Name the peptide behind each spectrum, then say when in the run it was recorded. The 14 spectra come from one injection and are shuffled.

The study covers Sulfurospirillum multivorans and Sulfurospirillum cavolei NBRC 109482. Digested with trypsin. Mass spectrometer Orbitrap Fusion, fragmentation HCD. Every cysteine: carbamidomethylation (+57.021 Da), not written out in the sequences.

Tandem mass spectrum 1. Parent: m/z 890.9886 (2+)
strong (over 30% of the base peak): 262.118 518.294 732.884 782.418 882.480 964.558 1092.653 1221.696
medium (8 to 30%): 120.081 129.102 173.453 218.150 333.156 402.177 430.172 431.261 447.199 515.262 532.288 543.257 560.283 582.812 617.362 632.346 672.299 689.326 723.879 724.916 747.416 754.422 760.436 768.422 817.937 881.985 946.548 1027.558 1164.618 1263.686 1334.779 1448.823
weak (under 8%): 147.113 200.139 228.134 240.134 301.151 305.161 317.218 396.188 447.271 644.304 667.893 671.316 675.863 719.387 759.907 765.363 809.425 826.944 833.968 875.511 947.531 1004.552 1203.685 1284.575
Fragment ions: y1+ at 147.113, y2+ at 218.150, y3+ at 317.218, y4+ at 431.261, y5+ at 518.294, y6+ at 617.362, y7+ at 754.422, y9+ at 964.558, y10+ at 1092.653, y11+ at 1221.696, y12+ at 1334.779, y12++ at 667.893, y13+ at 1448.823, y13++ at 724.916, y14++ at 760.436, y15++ at 833.968, b3+ at 262.118, b4+ at 333.156, b5+ at 447.199, b6+ at 560.283, b7+ at 689.326, b10+ at 1027.558, b11+ at 1164.618, b11++ at 582.812, b12+ at 1263.686, b12++ at 632.346, b13++ at 675.863, b14++ at 732.884, b15++ at 782.418, b16++ at 817.937, y1-H2O+ at 129.102, y2-H2O+ at 200.139, y9-H2O+ at 946.548, y9-NH3+ at 947.531, y11-H2O+ at 1203.685, b5-NH3+ at 430.172, b6-NH3+ at 543.257, b7-H2O+ at 671.316, b7-NH3+ at 672.299, b14-H2O++ at 723.879, b16-NH3++ at 809.425, a4+ at 305.161, a6+ at 532.288, prec-H2O++ at 881.985, prec-NH3++ at 882.480, internal-NL at 228.134, internal-VSN at 301.151, internal-PIHV at 447.271, imm(F) at 120.081
Likeliest peptide: GGFANLEKPIHVSNVAK (prob. 99%)
Recorded at 42.1 min

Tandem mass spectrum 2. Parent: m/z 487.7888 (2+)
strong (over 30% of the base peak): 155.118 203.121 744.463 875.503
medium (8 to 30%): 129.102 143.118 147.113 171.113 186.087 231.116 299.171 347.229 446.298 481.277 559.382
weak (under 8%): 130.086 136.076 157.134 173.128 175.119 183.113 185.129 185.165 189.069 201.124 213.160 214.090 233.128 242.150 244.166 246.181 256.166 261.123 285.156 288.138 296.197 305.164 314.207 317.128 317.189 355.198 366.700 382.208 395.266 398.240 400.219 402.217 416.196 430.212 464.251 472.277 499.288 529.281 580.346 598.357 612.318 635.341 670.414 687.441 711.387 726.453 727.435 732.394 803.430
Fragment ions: y1+ at 147.113, y2+ at 246.181, y3+ at 347.229, y4+ at 446.298, y5+ at 559.382, y6+ at 687.441, y7+ at 744.463, y8+ at 875.503, b2+ at 231.116, b3+ at 288.138, b4+ at 416.196, b5+ at 529.281, y1-H2O+ at 129.102, y1-NH3+ at 130.086, y6-NH3+ at 670.414, y7-H2O+ at 726.453, y7-NH3+ at 727.435, b7-H2O+ at 711.387, a2+ at 203.121, internal-VT-CO at 173.128, internal-VT-H2O at 183.113, internal-IV-CO at 185.165, internal-GQ at 186.087, internal-MG at 189.069, internal-VT at 201.124, internal-IV at 213.160, internal-IVT-H2O at 296.197, internal-GQI at 299.171, internal-IVT at 314.207, internal-MGQ at 317.128, internal-GQIV at 398.240, internal-MGQI at 430.212
Likeliest peptide: VMGQIVTVK (prob. 99%)
Probably mixed in: GLAPYVEPK [z=2] - b2+ at 171.113, b3+ at 242.150, y2+ at 244.166, y4+ at 472.277, y5+ at 635.341, y6+ at 732.394, y7+ at 803.430
Recorded at 34.0 min

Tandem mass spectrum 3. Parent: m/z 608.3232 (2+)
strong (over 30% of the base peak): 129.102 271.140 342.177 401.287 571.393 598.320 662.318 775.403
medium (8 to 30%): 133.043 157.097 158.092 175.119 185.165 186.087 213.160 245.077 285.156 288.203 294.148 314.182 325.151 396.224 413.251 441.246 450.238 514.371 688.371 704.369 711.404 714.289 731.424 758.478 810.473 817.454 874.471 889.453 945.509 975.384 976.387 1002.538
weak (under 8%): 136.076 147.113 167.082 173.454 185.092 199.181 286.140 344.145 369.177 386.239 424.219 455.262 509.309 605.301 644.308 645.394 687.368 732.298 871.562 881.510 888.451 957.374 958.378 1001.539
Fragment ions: y1+ at 147.113, y2+ at 294.148, y4+ at 450.238, y6+ at 662.318, y7+ at 775.403, y8+ at 874.471, y9+ at 945.509, b2+ at 157.097, b3+ at 271.140, b4+ at 342.177, b5+ at 441.246, y4-CH4SO+ at 386.239, y6-CH4SO+ at 598.320, y6-H2O+ at 644.308, y7-CH4SO+ at 711.404, y8-CH4SO+ at 810.473, y9-CH4SO+ at 881.510, b4-NH3+ at 325.151, b5-NH3+ at 424.219, a2+ at 129.102, a4+ at 314.182, a5+ at 413.251, internal-NA-CO at 158.092, internal-VI-CO at 185.165, internal-NA at 186.087, internal-VI at 213.160, internal-VNA at 285.156, internal-PDGV at 369.177
Likeliest peptide: GVNAVIPDGVM[Oxidation]K (prob. 99%)
Probably mixed in: EMERGEAGDNCGILLR [z=3] - y1+ at 175.119, y2+ at 288.203, y3+ at 401.287, y4+ at 514.371, y5+ at 571.393, y6+ at 731.424, b6+ at 732.298, b9+ at 975.384
Recorded at 38.6 min

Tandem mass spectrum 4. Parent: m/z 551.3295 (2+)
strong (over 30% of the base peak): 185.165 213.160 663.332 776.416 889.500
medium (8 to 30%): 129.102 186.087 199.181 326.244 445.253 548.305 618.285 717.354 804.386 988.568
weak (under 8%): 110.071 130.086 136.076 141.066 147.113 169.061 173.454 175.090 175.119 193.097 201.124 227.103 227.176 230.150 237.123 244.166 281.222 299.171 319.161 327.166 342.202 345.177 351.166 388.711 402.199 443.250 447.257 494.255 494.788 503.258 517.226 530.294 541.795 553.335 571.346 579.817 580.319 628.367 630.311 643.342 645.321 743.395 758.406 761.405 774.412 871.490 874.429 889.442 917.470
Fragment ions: y1+ at 147.113, y3+ at 319.161, y4+ at 447.257, y5+ at 548.305, y6+ at 663.332, y7+ at 776.416, y7++ at 388.711, y8+ at 889.500, y8++ at 445.253, y9+ at 988.568, y9++ at 494.788, b2+ at 213.160, b3+ at 326.244, y1-H2O+ at 129.102, y1-NH3+ at 130.086, y5-H2O+ at 530.294, y6-H2O+ at 645.321, y7-H2O+ at 758.406, y8-H2O+ at 871.490, a2+ at 185.165, internal-LI-CO at 199.181, internal-LI at 227.176, internal-TK at 230.150, internal-DTK-H2O at 327.166, internal-LID at 342.202, internal-DTK at 345.177, internal-DTKG at 402.199, internal-LIDT at 443.250
Likeliest peptide: LVLIDTKGDK (prob. 99%)
Recorded at 30.2 min

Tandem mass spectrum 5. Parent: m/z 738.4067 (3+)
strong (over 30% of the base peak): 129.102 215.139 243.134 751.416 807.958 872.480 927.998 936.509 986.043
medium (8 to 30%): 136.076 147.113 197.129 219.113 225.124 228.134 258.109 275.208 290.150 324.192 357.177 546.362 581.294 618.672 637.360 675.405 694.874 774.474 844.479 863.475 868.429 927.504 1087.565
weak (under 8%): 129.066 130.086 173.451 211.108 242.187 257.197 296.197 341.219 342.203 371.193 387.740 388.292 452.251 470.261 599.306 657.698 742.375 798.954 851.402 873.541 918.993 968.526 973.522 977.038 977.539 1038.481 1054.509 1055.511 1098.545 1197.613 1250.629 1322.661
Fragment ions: y1+ at 147.113, y2+ at 275.208, y3+ at 388.292, y5+ at 546.362, y6+ at 675.405, y7+ at 774.474, y7++ at 387.740, y8+ at 873.541, y11++ at 637.360, y12++ at 694.874, y13++ at 751.416, y14++ at 807.958, y15++ at 872.480, y16++ at 936.509, y17++ at 986.043, y17+++ at 657.698, b2+ at 243.134, b3+ at 342.203, b4+ at 470.261, b5+ at 599.306, y1-H2O+ at 129.102, y1-NH3+ at 130.086, y2-H2O+ at 257.197, y14-H2O++ at 798.954, y15-H2O++ at 863.475, y16-H2O++ at 927.504, y16-NH3++ at 927.998, y17-H2O++ at 977.038, b2-H2O+ at 225.124, b3-H2O+ at 324.192, b4-H2O+ at 452.251, b5-H2O+ at 581.294, b11-H2O+ at 1322.661, a2+ at 215.139, internal-IK at 242.187, internal-QE at 258.109, internal-IVQ at 341.219, internal-VQE at 357.177, internal-QEL at 371.193, y17-H2O++ isotope at 977.539
Likeliest peptide: EIVQELIDRDEVVEGTIKK (prob. 99%)
Probably mixed in: GGLYNEDALVEGIK [z=2] - b3+ at 228.134, y8+ at 844.479, y9+ at 973.522, y10+ at 1087.565, y11+ at 1250.629
Recorded at 55.7 min

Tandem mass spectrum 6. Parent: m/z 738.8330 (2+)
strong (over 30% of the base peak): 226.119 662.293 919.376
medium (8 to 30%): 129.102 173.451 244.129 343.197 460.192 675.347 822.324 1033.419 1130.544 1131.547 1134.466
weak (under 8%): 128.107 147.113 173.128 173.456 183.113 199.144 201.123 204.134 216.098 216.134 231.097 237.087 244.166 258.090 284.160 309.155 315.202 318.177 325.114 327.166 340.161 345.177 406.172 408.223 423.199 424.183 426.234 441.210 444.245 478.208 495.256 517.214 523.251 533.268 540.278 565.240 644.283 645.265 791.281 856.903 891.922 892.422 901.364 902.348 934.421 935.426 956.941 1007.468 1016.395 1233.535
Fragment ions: y1+ at 147.113, y2+ at 204.134, y3+ at 318.177, y4+ at 478.208, y5+ at 565.240, y6+ at 662.293, y7+ at 822.324, y8+ at 919.376, y8++ at 460.192, y9+ at 1033.419, y9++ at 517.214, y10+ at 1134.466, y11+ at 1233.535, b3+ at 244.129, b4+ at 343.197, b5+ at 444.245, y1-H2O+ at 129.102, y6-H2O+ at 644.283, y6-NH3+ at 645.265, y8-H2O+ at 901.364, y8-NH3+ at 902.348, y9-NH3+ at 1016.395, b3-H2O+ at 226.119, b5-H2O+ at 426.234, b6-H2O+ at 540.278, a3+ at 216.134, a4+ at 315.202, internal-VT-CO at 173.128, internal-VT-H2O at 183.113, internal-VV at 199.144, internal-VT at 201.123, internal-TN at 216.098, internal-PC at 258.090
Likeliest peptide: GSVVTNPCPSCNGK (prob. 99%)
Recorded at 22.4 min

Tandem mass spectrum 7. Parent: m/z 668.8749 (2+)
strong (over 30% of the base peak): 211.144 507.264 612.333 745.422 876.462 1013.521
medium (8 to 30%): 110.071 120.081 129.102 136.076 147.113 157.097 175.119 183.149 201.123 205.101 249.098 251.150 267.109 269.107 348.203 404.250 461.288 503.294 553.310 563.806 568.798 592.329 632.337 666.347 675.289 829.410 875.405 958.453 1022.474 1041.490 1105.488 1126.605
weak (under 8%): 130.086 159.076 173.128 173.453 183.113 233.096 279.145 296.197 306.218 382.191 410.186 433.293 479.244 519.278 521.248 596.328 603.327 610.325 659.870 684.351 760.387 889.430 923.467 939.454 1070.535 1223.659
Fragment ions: y1+ at 175.119, y4+ at 503.294, y5+ at 632.337, y6+ at 745.422, y7+ at 876.462, y8+ at 1013.521, y8++ at 507.264, y9+ at 1126.605, y9++ at 563.806, y10+ at 1223.659, y10++ at 612.333, b2+ at 211.144, b4+ at 461.288, b5+ at 592.329, y10-H2O++ at 603.327, b3-H2O+ at 306.218, a2+ at 183.149, a4+ at 433.293, prec-H2O++ at 659.870, internal-IH at 251.150, internal-HM at 269.107, internal-PIH at 348.203, internal-IHM at 382.191, internal-PIHM at 479.244, imm(H) at 110.071
Likeliest peptide: IPIHMIETINR (prob. 99%)
Recorded at 48.4 min

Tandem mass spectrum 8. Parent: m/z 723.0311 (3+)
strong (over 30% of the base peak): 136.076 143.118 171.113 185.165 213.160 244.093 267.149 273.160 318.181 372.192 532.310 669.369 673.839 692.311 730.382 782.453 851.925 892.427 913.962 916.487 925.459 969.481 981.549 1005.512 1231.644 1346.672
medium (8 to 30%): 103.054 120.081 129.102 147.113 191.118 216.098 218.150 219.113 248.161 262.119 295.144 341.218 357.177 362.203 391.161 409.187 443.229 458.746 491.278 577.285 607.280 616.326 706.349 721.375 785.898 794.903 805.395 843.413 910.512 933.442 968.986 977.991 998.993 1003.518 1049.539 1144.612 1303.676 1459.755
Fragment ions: y1+ at 147.113, y2+ at 248.161, y3+ at 362.203, y5+ at 532.310, y6+ at 669.369, y7+ at 782.453, y8+ at 910.512, y9+ at 981.549, y9++ at 491.278, y10+ at 1144.612, y11+ at 1231.644, y11++ at 616.326, y12+ at 1346.672, y12++ at 673.839, y13+ at 1459.755, y13++ at 730.382, y14++ at 794.903, y15++ at 851.925, y16++ at 925.459, y17++ at 998.993, b2+ at 171.113, b3+ at 318.181, y1-H2O+ at 129.102, y13-H2O++ at 721.375, y14-H2O++ at 785.898, y15-NH3++ at 843.413, a2+ at 143.118, internal-AF-CO at 191.118, internal-NT at 216.098, internal-AF at 219.113, internal-NE at 244.093, internal-FN at 262.119, internal-FF-CO at 267.149, internal-FF at 295.144, internal-NEL at 357.177, internal-FNE at 391.161, internal-FFN at 409.187, imm(F) at 120.081, imm(Y) at 136.076
Likeliest peptide: VAFFNELDSYAQIHGLNTK (prob. 99%)
Probably mixed in: LVQAEVSHANILSIDTEEAK [z=3] - b2+ at 213.160, y2+ at 218.150, b3+ at 341.218, y5+ at 577.285, y6+ at 692.311, y7+ at 805.395, y8+ at 892.427, y9+ at 1005.512, b10+ at 1049.539, y12+ at 1303.676
Recorded at 68.8 min

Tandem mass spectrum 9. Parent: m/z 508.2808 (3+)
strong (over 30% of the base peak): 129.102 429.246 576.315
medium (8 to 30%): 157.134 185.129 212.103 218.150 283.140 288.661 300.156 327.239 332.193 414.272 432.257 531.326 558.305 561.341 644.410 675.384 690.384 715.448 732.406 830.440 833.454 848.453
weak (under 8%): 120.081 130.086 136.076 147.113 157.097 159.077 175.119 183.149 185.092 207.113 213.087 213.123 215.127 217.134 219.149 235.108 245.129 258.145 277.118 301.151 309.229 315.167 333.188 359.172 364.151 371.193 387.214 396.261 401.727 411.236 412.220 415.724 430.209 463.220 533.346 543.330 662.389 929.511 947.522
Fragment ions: y1+ at 147.113, y2+ at 218.150, y3+ at 332.193, y4+ at 429.246, y4++ at 215.127, y5+ at 576.315, y5++ at 288.661, y6+ at 675.384, y7+ at 732.406, y8+ at 833.454, b3+ at 327.239, b4+ at 414.272, b5+ at 561.341, b6+ at 690.384, b8+ at 848.453, b9+ at 947.522, y1-H2O+ at 129.102, y1-NH3+ at 130.086, y3-NH3+ at 315.167, y4-H2O+ at 411.236, y4-NH3+ at 412.220, b3-H2O+ at 309.229, b4-H2O+ at 396.261, b5-H2O+ at 543.330, b7-H2O++ at 387.214, b8-H2O+ at 830.440, b8-H2O++ at 415.724, b9-H2O+ at 929.511, a5+ at 533.346, a6+ at 662.389, internal-GV at 157.097, internal-TG at 159.077, internal-SF-CO at 207.113, internal-PN at 212.103, internal-FP-CO at 217.134, internal-SF at 235.108, internal-FP at 245.129, internal-TGV at 258.145, internal-FE at 277.118, internal-PNA at 283.140, internal-FPN at 359.172, internal-SFE at 364.151, internal-FPNA at 430.209, internal-VSFE at 463.220, imm(F) at 120.081
Likeliest peptide: KVVSFETGVFPNAK (prob. 99%)
Recorded at 45.5 min

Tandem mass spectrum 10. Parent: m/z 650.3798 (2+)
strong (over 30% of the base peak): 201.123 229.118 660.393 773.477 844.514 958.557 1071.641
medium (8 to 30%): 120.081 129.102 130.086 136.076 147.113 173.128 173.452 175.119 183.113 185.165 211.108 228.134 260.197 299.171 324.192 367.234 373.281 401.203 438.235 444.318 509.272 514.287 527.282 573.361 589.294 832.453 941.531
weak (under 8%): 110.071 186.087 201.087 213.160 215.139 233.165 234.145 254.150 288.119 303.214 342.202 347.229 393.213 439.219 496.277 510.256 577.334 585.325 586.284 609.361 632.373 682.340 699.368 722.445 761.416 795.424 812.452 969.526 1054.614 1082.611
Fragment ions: y1+ at 147.113, y2+ at 260.197, y3+ at 373.281, y4+ at 444.318, y5+ at 573.361, y6+ at 660.393, y7+ at 773.477, y8+ at 844.514, y9+ at 958.557, y10+ at 1071.641, b2+ at 229.118, b3+ at 342.202, b5+ at 527.282, y1-H2O+ at 129.102, y1-NH3+ at 130.086, y9-NH3+ at 941.531, y10-NH3+ at 1054.614, b2-H2O+ at 211.108, b3-H2O+ at 324.192, b4-H2O+ at 438.235, b4-NH3+ at 439.219, b5-H2O+ at 509.272, b5-NH3+ at 510.256, a2+ at 201.123, internal-VL-CO at 185.165, internal-NA at 186.087, internal-EA at 201.087, internal-VL at 213.160, internal-LN at 228.134, internal-SEA at 288.119, internal-LNA at 299.171, internal-ALSE at 401.203
Likeliest peptide: EVLNALSEALLK (prob. 99%)
Recorded at 69.0 min

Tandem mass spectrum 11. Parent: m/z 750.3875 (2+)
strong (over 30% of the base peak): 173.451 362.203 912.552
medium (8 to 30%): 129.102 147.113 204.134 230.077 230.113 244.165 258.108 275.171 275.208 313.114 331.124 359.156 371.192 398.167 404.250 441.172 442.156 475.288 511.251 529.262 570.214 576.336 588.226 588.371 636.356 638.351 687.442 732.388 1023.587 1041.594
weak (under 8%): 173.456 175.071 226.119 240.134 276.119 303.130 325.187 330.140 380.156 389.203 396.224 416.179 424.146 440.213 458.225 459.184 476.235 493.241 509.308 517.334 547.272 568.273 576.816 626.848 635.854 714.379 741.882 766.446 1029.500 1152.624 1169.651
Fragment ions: y1+ at 147.113, y2+ at 275.208, y3+ at 404.250, y4+ at 517.334, y5+ at 588.371, y6+ at 687.442, y8+ at 912.552, y9+ at 1041.594, y10+ at 1169.651, y11++ at 635.854, b2+ at 230.077, b3+ at 331.124, b4+ at 459.184, b5+ at 588.226, y1-H2O+ at 129.102, y9-H2O+ at 1023.587, y10-NH3+ at 1152.624, y10-NH3++ at 576.816, y11-H2O++ at 626.848, b3-H2O+ at 313.114, b4-H2O+ at 441.172, b4-NH3+ at 442.156, b5-H2O+ at 570.214, a3+ at 303.130, prec-NH3++ at 741.882, internal-PQ at 226.119, internal-TQ at 230.113, internal-QE at 258.108, internal-PQV at 325.187, internal-TQE at 359.156, internal-PQVA at 396.224, internal-PQVAI at 509.308, internal-PQVAIE at 638.351, y11++ isotope at 636.356
Likeliest peptide: DNTQEPQVAIEKK (prob. 99%)
Recorded at 23.9 min

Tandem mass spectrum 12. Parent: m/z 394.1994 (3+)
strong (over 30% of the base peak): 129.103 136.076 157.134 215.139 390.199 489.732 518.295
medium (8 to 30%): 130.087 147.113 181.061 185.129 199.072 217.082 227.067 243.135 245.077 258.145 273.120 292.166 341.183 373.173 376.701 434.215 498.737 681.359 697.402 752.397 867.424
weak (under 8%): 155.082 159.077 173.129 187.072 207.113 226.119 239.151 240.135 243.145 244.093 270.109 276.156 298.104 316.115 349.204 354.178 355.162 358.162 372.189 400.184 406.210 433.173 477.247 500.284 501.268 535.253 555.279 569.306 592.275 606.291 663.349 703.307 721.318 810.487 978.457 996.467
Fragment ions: y1+ at 147.113, y2+ at 276.156, y3+ at 390.199, y4+ at 518.295, y5+ at 681.359, y5++ at 341.183, y6+ at 752.397, y6++ at 376.701, y7+ at 867.424, y7++ at 434.215, y8+ at 996.467, y8++ at 498.737, y9++ at 555.279, b2+ at 185.129, y1-H2O+ at 129.103, y1-NH3+ at 130.087, y2-H2O+ at 258.145, y3-H2O+ at 372.189, y3-NH3+ at 373.173, y4-H2O+ at 500.284, y4-NH3+ at 501.268, y5-H2O+ at 663.349, y8-H2O+ at 978.457, y8-H2O++ at 489.732, a2+ at 157.134, internal-DA-CO at 159.077, internal-DA at 187.072, internal-LE-CO at 215.139, internal-ED-CO at 217.082, internal-ED-H2O at 227.067, internal-LE at 243.135, internal-KN at 243.145, internal-NE at 244.093, internal-ED at 245.077, internal-YK at 292.166, internal-EDA-H2O at 298.104, internal-EDA at 316.115, internal-LED at 358.162, internal-YKN at 406.210, internal-AYKN at 477.247, internal-YKNE at 535.253, imm(Y) at 136.076
Likeliest peptide: ALEDAYKNEK (prob. 99%)
Recorded at 20.9 min

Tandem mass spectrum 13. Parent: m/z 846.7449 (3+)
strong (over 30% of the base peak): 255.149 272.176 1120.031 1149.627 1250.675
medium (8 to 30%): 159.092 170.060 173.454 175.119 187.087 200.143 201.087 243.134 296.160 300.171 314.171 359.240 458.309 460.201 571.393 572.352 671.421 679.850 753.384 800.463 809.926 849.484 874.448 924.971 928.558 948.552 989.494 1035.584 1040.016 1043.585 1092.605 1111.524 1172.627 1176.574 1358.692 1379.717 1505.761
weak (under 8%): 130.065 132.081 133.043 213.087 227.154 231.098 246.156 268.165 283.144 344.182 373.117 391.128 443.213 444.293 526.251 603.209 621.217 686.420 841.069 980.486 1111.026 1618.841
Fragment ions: y1+ at 175.119, y4+ at 444.293, y5+ at 572.352, y6+ at 671.421, y7+ at 800.463, y8+ at 928.558, y9+ at 1043.585, y10+ at 1172.627, y12+ at 1358.692, y12++ at 679.850, y13+ at 1505.761, y13++ at 753.384, y14+ at 1618.841, y14++ at 809.926, y15++ at 874.448, y16++ at 924.971, y17++ at 989.494, y18++ at 1040.016, y19++ at 1120.031, y20++ at 1176.574, b2+ at 300.171, b3+ at 460.201, y17-H2O++ at 980.486, y19-H2O++ at 1111.026, y19-NH3++ at 1111.524, a2+ at 272.176, prec-NH3+++ at 841.069, internal-TE-H2O at 213.087, internal-TE at 231.098, internal-EL at 243.134, internal-TEL at 344.182, internal-CTE-H2O at 373.117, internal-CTE at 391.128, imm(C(cam)) at 133.043, imm(W) at 159.092
Likeliest peptide: WICTETELFGEEDKEVQGIVR (prob. 99%)
Probably mixed in: EALETGGSVYDIVLAR [z=2] - b2+ at 201.087, y2+ at 246.156, b3+ at 314.171, y3+ at 359.240, b4+ at 443.213, y4+ at 458.309, y5+ at 571.393, y6+ at 686.420, y7+ at 849.484, y8+ at 948.552, y9+ at 1035.584, y10+ at 1092.605, y11+ at 1149.627, y12+ at 1250.675, y13+ at 1379.717
Recorded at 67.0 min

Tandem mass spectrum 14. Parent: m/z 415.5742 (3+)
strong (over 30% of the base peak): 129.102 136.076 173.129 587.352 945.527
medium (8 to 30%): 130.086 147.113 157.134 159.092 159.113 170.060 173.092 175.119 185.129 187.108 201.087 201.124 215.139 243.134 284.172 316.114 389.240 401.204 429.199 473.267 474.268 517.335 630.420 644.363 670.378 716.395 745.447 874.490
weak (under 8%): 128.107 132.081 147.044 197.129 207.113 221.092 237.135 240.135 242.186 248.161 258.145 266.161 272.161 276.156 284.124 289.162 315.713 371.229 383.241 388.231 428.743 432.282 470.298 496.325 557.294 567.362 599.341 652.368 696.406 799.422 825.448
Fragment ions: y1+ at 147.113, y2+ at 276.156, y3+ at 389.240, y4+ at 517.335, y5+ at 630.420, y5++ at 315.713, y6+ at 745.447, y7+ at 874.490, y8+ at 945.527, y8++ at 473.267, b2+ at 187.108, b4+ at 371.229, b8++ at 428.743, y1-H2O+ at 129.102, y1-NH3+ at 130.086, y2-H2O+ at 258.145, a2+ at 159.113, internal-SIA at 272.161, internal-AED at 316.114, internal-SIAE at 401.204, internal-IAED at 429.199, internal-DIKI at 470.298
Likeliest peptide: VSIAEDIKIEK (prob. 99%)
Recorded at 38.5 min